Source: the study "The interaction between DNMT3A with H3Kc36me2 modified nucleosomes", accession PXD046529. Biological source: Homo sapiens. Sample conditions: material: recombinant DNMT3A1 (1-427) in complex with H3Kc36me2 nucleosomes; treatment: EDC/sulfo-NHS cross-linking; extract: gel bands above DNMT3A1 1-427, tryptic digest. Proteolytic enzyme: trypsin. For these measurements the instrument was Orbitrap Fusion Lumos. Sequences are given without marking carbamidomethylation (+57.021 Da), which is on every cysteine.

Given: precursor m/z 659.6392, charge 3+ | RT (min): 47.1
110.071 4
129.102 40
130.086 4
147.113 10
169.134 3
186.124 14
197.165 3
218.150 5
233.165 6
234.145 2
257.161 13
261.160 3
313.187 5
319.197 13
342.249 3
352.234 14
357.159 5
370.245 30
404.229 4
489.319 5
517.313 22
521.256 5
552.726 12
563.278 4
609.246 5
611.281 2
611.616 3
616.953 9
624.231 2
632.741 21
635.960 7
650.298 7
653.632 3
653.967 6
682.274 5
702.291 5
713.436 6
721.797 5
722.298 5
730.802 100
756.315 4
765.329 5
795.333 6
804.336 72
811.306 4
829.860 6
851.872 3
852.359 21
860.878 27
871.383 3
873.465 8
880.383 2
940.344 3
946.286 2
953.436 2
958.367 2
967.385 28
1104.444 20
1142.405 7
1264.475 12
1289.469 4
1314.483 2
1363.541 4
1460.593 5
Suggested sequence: AGKLFPVCHDSDESDTAK [99%]
PTMs: only the fixed ones
Elemental formula: C83H129N23O31S
Precursor mass error: +0.6 ppm
Share of listed intensity explained: 92%
Cleavages seen: 16 of 17
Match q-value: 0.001
Protein match: DNA (cytosine-5)-methyltransferase 3A (DNMT3A, Q9Y6K1)
Position in protein: 380-397
Organism: Homo sapiens
Residues whose order the peaks leave open: S14-D15
Ion assignments: H immonium 110.07 | y1-H2O 129.10 | y1-NH3 130.09 | y1 147.11 | GK internal 186.12 | y2 218.15 | LF-CO internal 233.17 | b3 257.16 | LF internal 261.16 | y3 319.20 | a4 342.25 | b4-H2O 352.23 | PVC internal 357.16 | b4 370.25 | a5 489.32 | b5 517.31 | y5 521.26 | y10^2 552.73 | b10^2 563.28 | PVCHD internal 609.25 | y16^3 616.95 | y11-NH3^2 624.23 | y11^2 632.74 | y17^3 635.96 | y6 650.30 | p-H2O^3 653.63 | p-NH3^3 653.97 | y12^2 682.27 | b7 713.44 | y13-H2O^2 721.80 | y13-H2O^2 isotope 722.30 | y13^2 730.80 | y7 765.33 | y14-H2O^2 795.33 | y14^2 804.34 | b15^2 829.86 | y15-H2O^2 851.87 | y8 852.36 | y15^2 860.88 | b16-H2O^2 871.38 | b8 873.47 | b16^2 880.38 | y17^2 953.44 | y9 967.39 | y10 1104.44 | y11 1264.48 | y12 1363.54 | y13 1460.59